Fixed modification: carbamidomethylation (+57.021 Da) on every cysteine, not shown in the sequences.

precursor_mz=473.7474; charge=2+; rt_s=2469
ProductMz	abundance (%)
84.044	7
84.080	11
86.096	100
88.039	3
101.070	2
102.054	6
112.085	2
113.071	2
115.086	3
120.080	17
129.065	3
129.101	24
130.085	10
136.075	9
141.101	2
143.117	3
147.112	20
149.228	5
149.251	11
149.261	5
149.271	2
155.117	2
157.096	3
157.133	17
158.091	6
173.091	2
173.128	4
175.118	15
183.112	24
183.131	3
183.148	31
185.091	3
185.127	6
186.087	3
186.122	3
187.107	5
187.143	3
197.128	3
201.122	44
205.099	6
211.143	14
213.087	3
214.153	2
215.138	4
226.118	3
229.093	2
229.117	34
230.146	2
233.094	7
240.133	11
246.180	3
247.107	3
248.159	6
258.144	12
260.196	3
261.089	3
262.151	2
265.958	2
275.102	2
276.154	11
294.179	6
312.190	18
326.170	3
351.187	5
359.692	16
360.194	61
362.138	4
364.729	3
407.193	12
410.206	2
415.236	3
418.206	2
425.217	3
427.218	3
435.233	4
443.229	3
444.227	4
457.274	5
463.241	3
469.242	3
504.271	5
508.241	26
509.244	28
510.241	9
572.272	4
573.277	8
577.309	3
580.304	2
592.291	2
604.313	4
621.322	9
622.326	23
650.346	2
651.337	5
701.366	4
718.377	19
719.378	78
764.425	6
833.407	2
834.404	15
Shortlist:
1. IDPLTMEK - firm, 99%
Modified residues: none
Calculated monoisotopic mass: 945.4841 Da
Precursor mass error: -4.1 ppm
Intensity explained: 42%
Backbone bonds with an ion: 7 of 7
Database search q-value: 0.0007
Measured neutral mass: 945.480 Da
Peak assignments:
* 84.044 = imm E-H2O
* 84.080 = imm K-NH3
* 86.096 = imm L/I
* 88.039 = imm D
* 102.054 = imm E
* 129.101 = y1-H2O+
* 130.085 = y1-NH3+
* 147.112 = y1+
* 201.122 = a2+
* 229.117 = b2+
* 258.144 = y2-H2O+
* 276.154 = y2+
* 294.179 = int(PLT-H2O)
* 312.190 = int(PLT)
* 326.170 = b3+
* 359.692 = y6++
* 362.138 = int(TME)
* 407.193 = y3+
* 427.218 = int(DPLT)
* 443.229 = int(PLTM)
* 508.241 = y4+
* 572.272 = int(PLTME)
* 621.322 = y5+
* 718.377 = y6+
* 833.407 = y7+

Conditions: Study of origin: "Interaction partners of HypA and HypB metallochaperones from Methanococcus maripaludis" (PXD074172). The sample was sourced from Methanococcus maripaludis. The study identifies proteins that interact with the nickel metallochaperones HypA and HypB in the methanogen Methanococcus maripaludis. Strep-tagged HypA or HypB was overexpressed in M. maripaludis and affinity purified, and co-purifying proteins were identified by LC-MS/MS. Sample conditions: material: Strep-Tactin affinity-purified protein complexes. The digesting enzyme was trypsin. Spectra from Orbitrap Fusion Lumos.